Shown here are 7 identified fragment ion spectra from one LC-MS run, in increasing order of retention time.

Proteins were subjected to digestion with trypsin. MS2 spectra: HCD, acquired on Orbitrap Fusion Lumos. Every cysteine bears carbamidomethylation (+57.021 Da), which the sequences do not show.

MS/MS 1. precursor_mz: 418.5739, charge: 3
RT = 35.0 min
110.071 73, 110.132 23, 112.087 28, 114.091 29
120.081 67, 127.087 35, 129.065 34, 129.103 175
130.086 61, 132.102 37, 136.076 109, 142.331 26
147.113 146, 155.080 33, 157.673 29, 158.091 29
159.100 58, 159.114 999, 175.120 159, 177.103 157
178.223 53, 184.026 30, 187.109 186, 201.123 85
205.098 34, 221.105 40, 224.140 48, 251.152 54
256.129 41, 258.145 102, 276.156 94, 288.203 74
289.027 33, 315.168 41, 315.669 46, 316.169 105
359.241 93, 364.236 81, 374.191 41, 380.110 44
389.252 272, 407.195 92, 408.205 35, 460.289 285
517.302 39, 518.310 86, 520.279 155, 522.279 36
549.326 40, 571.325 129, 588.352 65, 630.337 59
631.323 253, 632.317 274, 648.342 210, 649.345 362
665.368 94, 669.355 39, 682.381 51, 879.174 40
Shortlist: {"LIHTAEQATLR as its M+1 isotope": 0.99}
Stretches of unproven order: L1-H3, T4-E6
Peak labels:
110.071,imm(H)
112.087,imm(R-NH3)
158.091,y1-NH3
175.120,y1
224.140,b4-H2O 2+
288.203,y2
364.236,b3
389.252,y3
460.289,y4
518.310,b5-H2O
571.325,y5-NH3
588.352,y5
665.368,b6

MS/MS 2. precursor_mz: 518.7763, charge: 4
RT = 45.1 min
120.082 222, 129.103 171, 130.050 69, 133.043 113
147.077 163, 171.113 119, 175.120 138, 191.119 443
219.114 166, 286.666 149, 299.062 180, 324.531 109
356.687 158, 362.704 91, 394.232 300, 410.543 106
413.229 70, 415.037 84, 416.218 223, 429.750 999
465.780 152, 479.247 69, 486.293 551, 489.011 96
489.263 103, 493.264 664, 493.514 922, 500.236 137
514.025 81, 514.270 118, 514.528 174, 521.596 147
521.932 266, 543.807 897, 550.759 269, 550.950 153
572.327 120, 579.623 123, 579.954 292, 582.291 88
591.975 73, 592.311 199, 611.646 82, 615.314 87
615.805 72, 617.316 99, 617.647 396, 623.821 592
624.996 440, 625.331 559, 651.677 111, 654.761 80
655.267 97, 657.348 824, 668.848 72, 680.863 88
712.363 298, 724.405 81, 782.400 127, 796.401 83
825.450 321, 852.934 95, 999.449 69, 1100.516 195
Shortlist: {"TPVREELCDLASKPGSRR as its M+1 isotope": 0.99}
Stretches of unproven order: R4-E6, S12-K13, P14-R17
Peak labels:
133.043,imm(C(cam))
171.113,a2
175.120,y1
286.666,y5 2+
324.531,y9 3+
356.687,b6 2+
394.232,y7 2+
413.229,b7 2+
416.218,y11 3+
429.750,y8 2+
486.293,y9 2+
493.264,y17 4+
493.514,y17 4+ isotope
514.025,parent-H2O 4+
514.270,parent-NH3 4+
543.807,y10 2+
550.759,b9 2+
572.327,y5
591.975,y15 3+
592.311,y15 3+ isotope
615.314,y11-NH3 2+
623.821,y11 2+
624.996,y16 3+
625.331,y16 3+ isotope
657.348,y17 3+
712.363,b6
724.405,int(PVREEL)
825.450,b7
1100.516,b9

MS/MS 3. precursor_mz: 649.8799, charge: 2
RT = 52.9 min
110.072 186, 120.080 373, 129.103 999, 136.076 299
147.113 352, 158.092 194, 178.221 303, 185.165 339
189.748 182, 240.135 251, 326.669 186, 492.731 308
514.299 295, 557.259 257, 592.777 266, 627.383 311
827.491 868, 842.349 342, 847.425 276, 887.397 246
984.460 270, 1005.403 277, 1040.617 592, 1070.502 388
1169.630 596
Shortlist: {"KENVTVLPLER as its M+1 isotope": 0.99}
Stretches of unproven order: N3-V4, T5-V6, P8-R11
Peak labels:
158.092,y1-NH3
240.135,b2-H2O
514.299,y4
627.383,y5
827.491,y7
1040.617,y9
1169.630,y10

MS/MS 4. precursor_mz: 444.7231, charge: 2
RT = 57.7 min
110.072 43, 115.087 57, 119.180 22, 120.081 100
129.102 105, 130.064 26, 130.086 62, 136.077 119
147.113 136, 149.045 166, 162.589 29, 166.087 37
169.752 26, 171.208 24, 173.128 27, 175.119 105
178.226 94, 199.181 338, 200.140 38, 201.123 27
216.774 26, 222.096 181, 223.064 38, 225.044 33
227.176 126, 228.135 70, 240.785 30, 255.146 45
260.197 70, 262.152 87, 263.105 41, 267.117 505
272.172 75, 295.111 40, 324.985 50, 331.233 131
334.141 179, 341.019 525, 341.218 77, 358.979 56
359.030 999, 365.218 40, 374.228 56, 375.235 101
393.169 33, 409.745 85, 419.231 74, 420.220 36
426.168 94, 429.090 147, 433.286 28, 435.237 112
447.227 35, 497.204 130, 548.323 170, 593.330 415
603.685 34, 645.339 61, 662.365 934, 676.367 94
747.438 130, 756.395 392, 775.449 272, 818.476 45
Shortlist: {"MYFDAIK as its M+1 isotope": 0.95}
Stretches of unproven order: F3-D4
Peak labels:
120.081,imm(F)
129.102,y1-H2O
130.086,y1-NH3
136.077,imm(Y)
147.113,y1
260.197,y2
267.117,a2
295.111,b2
331.233,y3
334.141,int(FDA)
426.168,int(YFD)
447.227,int(FDAI)
497.204,int(YFDA)
593.330,y5
756.395,y6

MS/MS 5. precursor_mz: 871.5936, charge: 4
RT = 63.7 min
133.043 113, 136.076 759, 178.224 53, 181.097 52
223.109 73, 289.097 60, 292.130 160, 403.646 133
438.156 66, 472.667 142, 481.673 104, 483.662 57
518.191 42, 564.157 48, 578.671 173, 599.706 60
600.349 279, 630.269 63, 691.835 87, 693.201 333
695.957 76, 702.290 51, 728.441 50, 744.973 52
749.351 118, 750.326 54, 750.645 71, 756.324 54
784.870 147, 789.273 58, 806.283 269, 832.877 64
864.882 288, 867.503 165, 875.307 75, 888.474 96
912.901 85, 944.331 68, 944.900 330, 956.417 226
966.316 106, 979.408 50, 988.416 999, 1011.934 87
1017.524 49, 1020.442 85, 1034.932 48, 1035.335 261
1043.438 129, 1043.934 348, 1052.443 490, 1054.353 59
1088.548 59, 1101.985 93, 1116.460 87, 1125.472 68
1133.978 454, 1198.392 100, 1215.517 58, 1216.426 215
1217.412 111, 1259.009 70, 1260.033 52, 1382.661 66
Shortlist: {"CQCDELCSYYQSCCADFM[Oxidation]AECKPQVTR as its M+1 isotope": 0.99}
Stretches of unproven order: C1-Q2, C3-D4, F17-M18, P23-R27
Peak labels:
133.043,a1
136.076,imm(Y)
289.097,b2
292.130,int(YQ)
518.191,int(CDEL)
564.157,b4
600.349,y5
630.269,y15 3+
691.835,y11 2+
693.201,b5
728.441,y6
749.351,y12 2+
756.324,y18 3+
784.870,y13 2+
806.283,b6
864.882,y14 2+
888.474,y7
912.901,y15-CH4SO 2+
944.900,y15 2+
956.417,y16-CH4SO 2+
966.316,b7
979.408,y16-H2O 2+
988.416,y16 2+
1017.524,y8
1020.442,y17-CH4SO 2+
1035.335,b8-H2O
1043.438,y17-H2O 2+
1043.934,y17-NH3 2+
1052.443,y17 2+
1088.548,y9
1101.985,y18-CH4SO 2+
1125.472,y18-NH3 2+
1133.978,y18 2+
1198.392,b9-H2O
1215.517,y19 2+
1216.426,b9
1259.009,y20 2+
1382.661,y11

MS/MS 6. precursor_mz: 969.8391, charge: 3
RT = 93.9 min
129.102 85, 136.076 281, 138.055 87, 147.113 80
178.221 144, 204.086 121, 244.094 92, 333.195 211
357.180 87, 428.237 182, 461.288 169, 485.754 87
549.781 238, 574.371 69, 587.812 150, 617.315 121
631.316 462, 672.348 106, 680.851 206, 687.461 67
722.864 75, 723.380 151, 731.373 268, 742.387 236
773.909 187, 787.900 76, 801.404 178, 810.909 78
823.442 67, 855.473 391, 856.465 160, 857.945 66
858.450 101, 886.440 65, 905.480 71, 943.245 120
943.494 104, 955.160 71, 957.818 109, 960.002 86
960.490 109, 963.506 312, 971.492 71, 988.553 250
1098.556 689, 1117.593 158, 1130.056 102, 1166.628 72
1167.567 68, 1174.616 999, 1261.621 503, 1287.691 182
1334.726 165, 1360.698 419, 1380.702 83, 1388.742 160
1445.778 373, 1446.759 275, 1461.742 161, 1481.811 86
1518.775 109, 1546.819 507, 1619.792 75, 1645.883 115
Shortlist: {"RAEISNAIDQYVTGTIGEGEDLIKWK as its M+1 isotope": 0.99}
Stretches of unproven order: R1-A7, G19-D21
Peak labels:
129.102,y1-H2O
136.076,imm(Y)
147.113,y1
244.094,int(DQ)
333.195,y2
357.180,int(IDQ)
428.237,b8 2+
461.288,y3
485.754,b9 2+
549.781,b10 2+
574.371,y4
587.812,y10 2+
631.316,b11 2+
680.851,b12 2+
687.461,y5
722.864,b13-NH3 2+
723.380,y13 2+
731.373,b13 2+
742.387,b7
773.909,y14 2+
801.404,b15-H2O 2+
823.442,y15 2+
855.473,b8
857.945,b16-H2O 2+
858.450,b16-NH3 2+
960.002,y17-H2O 2+
960.490,y17-NH3 2+
963.506,parent-H2O 3+
988.553,y8
1098.556,b10
1117.593,y9
1174.616,y10
1261.621,b11
1287.691,y11
1360.698,b12
1380.702,b25 2+
1388.742,y12
1445.778,y13
1461.742,b13
1518.775,b14
1546.819,y14
1619.792,b15
1645.883,y15

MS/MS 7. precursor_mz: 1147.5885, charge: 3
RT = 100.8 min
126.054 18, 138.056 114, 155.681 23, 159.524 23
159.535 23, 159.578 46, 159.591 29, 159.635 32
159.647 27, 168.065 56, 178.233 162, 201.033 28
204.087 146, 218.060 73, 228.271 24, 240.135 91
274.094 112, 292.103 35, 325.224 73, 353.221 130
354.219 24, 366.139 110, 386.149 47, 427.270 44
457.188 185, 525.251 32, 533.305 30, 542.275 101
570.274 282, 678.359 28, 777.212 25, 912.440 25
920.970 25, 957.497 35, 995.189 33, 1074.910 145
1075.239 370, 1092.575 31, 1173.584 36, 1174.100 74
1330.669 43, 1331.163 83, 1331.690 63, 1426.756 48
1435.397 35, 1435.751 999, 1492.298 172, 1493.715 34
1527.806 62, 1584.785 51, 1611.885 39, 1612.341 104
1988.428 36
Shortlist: {"GCPAALPLSNLYETLGVVGATTTQLYTDRTEK as its M+1 isotope": 0.90}
Stretches of unproven order: G1-C2, P3-A4, P7-L8, S9-L11, Y12-V18, G19-L25, Y26-D28, R29-K32
Peak labels:
218.060,b2
240.135,int(PAA)
353.221,int(PAAL)
386.149,b4
457.188,b5
533.305,y4
542.275,a6
570.274,b6
912.440,y7
1074.910,y30 3+
1075.239,y30 3+ isotope
1173.584,y21 2+
1330.669,y24 2+
1331.163,y24 2+ isotope
1426.756,y26-H2O 2+
1435.751,y26 2+
1492.298,y27 2+
1527.806,y28 2+
1584.785,y14